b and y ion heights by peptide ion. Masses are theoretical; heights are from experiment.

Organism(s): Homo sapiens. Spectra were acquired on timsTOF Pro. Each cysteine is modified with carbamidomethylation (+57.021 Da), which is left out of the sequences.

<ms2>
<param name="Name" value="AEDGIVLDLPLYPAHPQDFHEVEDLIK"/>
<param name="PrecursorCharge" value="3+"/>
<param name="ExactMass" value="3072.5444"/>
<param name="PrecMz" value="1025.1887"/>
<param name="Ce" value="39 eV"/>
<moz>373.281 486.219 488.308 585.288 698.372 813.399 887.942 915.475 926.483 969.473 982.520 1074.542 1131.084 1188.597 1245.139 1293.629 1294.673 1407.685 1469.727</moz>
<h>329 665 365 467 629 719 401 587 479 1000 473 539 455 778 563 491 563 156 281</h>
<assignment>"y3" "b5" "y4" "b6" "b7" "b8" "y15++" "b17++" "b9" "y16++" "y8" "y18++" "y19++" "y20++" "y21++" "b23++" "y22++" "b25++" "y12"</assignment>
</ms2>

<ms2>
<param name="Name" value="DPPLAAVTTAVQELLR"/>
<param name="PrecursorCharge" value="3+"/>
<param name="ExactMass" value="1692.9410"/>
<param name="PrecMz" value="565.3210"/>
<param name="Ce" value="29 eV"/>
<moz>288.203 530.330 565.298 636.370 658.388 664.366 741.438 757.457 765.414 828.494 866.462 929.541 937.499 1030.589</moz>
<h>694 636 587 628 942 579 1000 545 397 455 554 355 331 521</h>
<assignment>"y2" "y4" "b6" "y12++" "y5" "b7" "y14++" "y6" "b8" "y7" "b9" "y8" "b10" "y9"</assignment>
</ms2>

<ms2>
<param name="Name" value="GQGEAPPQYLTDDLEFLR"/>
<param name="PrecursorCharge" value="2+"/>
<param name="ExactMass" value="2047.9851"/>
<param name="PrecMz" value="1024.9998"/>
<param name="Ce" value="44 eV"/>
<moz>288.203 443.188 540.241 677.398 907.452 1008.500 1041.500 1142.548 1284.647 1606.811 1677.848</moz>
<h>1000 573 539 410 641 197 581 77 684 667 615</h>
<assignment>"y2" "b5" "b6" "y5" "y7" "y8" "b10" "b11" "y10" "y13" "y14"</assignment>
</ms2>

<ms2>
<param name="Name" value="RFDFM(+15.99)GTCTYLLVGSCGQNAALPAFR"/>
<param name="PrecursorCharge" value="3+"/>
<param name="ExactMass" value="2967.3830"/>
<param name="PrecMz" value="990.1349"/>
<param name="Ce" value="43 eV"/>
<moz>322.187 419.204 490.277 603.361 648.263 674.398 704.805 713.308 745.436 761.347 810.881 859.478 871.377 1044.558 1148.003 1183.522 1295.518 1348.643 1447.711</moz>
<h>1000 508 800 631 323 369 654 392 161 869 516 261 500 431 677 331 308 185 523</h>
<assignment>"y2" "b3" "y4" "y5" "b10++" "y6" "b11++" "b5" "y7" "b12++" "b13++" "y8" "b7" "y10" "b20++" "b21++" "b10" "y13" "y14"</assignment>
</ms2>

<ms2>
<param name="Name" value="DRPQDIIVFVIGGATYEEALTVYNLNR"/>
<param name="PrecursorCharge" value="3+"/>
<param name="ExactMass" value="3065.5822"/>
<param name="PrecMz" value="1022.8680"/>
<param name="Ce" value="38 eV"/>
<moz>516.289 679.352 778.421 791.933 838.442 879.468 937.510 937.986 1094.568 1183.647 1192.632 1353.753</moz>
<h>909 392 539 1000 552 210 581 650 602 790 231 657</h>
<assignment>"y4" "y5" "y6" "b15++" "b7" "y7" "b8" "b17++" "b20++" "b10" "y10" "b12"</assignment>
</ms2>

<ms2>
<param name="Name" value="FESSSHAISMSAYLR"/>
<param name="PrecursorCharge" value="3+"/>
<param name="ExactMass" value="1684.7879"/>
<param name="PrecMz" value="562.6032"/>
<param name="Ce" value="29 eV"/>
<moz>705.346 740.376 746.310 769.867 827.408 859.394 940.492 1011.529</moz>
<h>471 618 647 625 478 1000 485 346</h>
<assignment>"y13++" "y6" "b7" "y14++" "y7" "b8" "y8" "y9"</assignment>
</ms2>

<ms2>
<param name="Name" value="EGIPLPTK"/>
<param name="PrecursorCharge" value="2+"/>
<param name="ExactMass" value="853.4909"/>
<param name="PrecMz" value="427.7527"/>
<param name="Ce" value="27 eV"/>
<moz>248.160 345.213 458.297 555.350 725.456</moz>
<h>735 833 992 1000 955</h>
<assignment>"y2" "y3" "y4" "y5" "y7"</assignment>
</ms2>